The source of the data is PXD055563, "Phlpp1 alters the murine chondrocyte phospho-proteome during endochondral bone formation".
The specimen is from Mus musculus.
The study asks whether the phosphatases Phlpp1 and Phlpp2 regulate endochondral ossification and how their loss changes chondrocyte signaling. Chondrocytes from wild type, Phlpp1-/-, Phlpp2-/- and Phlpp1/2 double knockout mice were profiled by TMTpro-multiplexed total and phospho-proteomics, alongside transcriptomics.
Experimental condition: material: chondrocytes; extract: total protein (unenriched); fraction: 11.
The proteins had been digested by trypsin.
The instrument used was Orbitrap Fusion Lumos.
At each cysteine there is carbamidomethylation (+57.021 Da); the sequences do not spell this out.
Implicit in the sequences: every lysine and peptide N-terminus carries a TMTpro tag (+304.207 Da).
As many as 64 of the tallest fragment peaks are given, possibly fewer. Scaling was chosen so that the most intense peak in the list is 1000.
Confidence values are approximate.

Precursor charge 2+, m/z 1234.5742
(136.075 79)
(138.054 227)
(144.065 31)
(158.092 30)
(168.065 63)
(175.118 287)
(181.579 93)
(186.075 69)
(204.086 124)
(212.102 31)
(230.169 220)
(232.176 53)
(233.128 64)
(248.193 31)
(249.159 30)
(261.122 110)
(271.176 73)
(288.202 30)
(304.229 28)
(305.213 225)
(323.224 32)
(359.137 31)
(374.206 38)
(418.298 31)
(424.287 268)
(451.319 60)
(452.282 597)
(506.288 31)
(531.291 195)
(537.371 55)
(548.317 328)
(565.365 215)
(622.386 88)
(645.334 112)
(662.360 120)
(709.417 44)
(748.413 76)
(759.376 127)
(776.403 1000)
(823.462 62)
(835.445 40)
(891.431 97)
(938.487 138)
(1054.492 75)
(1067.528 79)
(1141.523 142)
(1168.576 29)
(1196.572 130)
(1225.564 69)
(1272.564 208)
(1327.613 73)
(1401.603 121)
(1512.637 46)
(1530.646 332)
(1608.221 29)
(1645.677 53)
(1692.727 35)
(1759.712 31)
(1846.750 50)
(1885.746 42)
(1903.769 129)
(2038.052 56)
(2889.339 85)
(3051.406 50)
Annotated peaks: 175.118 [y1 +R], 288.202 [y2 +I], 548.317 [y4 +PY], 662.360 [y5 +N], 776.403 [y6 +N], 891.431 [y7 +D], 1054.492 [y8 +Y], 1141.523 [y9 +S], 1272.564 [y10 +M], 1401.603 [y11 +E], 1530.646 [y12 +E], 1645.677 [y13 +D], 1759.712 [y14 +N], 1846.750 [y15 +S], 1903.769 [y16 +G], 452.282 [b1 +F], 565.365 [b2 +L], 622.386 [b3 +G], 709.417 [b4 +S], 823.462 [b5 +N], 938.487 [b6 +D], 1067.528 [b7 +E], 1196.572 [b8 +E], 1327.613 [b9 +M], 1692.727 [b12 +SYD], 158.092 [y1-NH3], 271.176 [y2-NH3], 531.291 [y4-NH3], 645.334 [y5-NH3], 759.376 [y6-NH3], 1512.637 [y12-H2O], 1885.746 [y16-H2O], 424.287 [a1], 537.371 [a2], 1168.576 [a8], 1225.564 [parent-H2O 2+], 212.102 [int(NP)], 233.128 [int(PY-CO)], 261.122 [int(PY)], 374.206 [int(PYI)], 136.075 [immonium Y], 305.213 [tag ion]
Candidate: FLGSNDEEMSYDNNPYIR
ID confidence: confident
Modified residues: only the fixed ones
Formula: C101[13C]7H159N25[15N]2O37S
Monoisotopic mass: 2467.1286 Da
Precursor error: +2.1 ppm
Share of listed intensity explained: 80%
Backbone bonds with an ion: 16 of 17
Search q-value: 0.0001
Source protein: Collagen alpha-1(V) chain (Col5a1, O88207)
Organism: Mus musculus
Neutral mass: 2467.134 Da
Order not fixed by the main ion series: P15-Y16